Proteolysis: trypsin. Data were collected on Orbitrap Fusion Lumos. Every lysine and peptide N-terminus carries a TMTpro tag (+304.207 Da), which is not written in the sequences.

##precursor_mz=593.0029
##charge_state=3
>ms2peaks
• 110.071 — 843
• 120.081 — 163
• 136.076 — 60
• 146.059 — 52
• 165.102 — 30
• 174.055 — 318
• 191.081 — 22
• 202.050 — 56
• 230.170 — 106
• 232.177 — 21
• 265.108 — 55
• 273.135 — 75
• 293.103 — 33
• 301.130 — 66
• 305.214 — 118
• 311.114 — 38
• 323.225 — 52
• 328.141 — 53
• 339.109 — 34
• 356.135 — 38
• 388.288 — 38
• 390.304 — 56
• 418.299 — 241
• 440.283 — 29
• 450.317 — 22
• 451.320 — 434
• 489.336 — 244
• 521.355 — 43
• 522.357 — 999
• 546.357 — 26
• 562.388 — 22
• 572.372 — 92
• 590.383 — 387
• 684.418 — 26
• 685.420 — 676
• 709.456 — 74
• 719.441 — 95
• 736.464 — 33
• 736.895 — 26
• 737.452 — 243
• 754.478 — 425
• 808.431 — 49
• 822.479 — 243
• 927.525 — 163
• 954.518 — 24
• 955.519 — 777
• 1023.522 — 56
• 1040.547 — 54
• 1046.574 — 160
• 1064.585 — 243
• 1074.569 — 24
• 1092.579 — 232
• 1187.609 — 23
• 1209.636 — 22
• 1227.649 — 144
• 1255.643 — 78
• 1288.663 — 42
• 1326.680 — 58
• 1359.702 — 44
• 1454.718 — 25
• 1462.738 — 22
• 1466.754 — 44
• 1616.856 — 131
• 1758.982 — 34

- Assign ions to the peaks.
  451.32 y_1+, 522.36 y_2+, 685.42 y_3+, 822.48 y_4+, 1040.55 y_5+, 1187.61 y_6+, 1288.66 y_7+, 1359.70 y_8+, 418.30 b_1+, 489.34 b_2+, 590.38 b_3+, 737.45 b_4+, 955.52 b_5+, 1092.58 b_6+, 1255.64 b_7+, 1326.68 b_8+, 1023.52 y_5-NH3+, 572.37 b_3-H2O+, 719.44 b_4-H2O+, 1074.57 b_6-H2O+, 390.30 a_1+, 562.39 a_3+, 709.46 a_4+, 927.53 a_5+, 1064.59 a_6+, 1227.65 a_7+, 273.14 HY-CO internal, 301.13 HY internal, 328.14 W[Dioxidation]H-CO internal, 356.14 W[Dioxidation]H internal, 110.07 immonium H, 120.08 immonium F, 136.08 immonium Y, 305.21 cleaved tag

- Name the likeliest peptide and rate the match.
  LATFW[Dioxidation]HYAK, probability 0.90

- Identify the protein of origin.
  ATP synthase F(0) complex subunit g, mitochondrial (Atp5mg, Q9CPQ8), residues 27 to 35.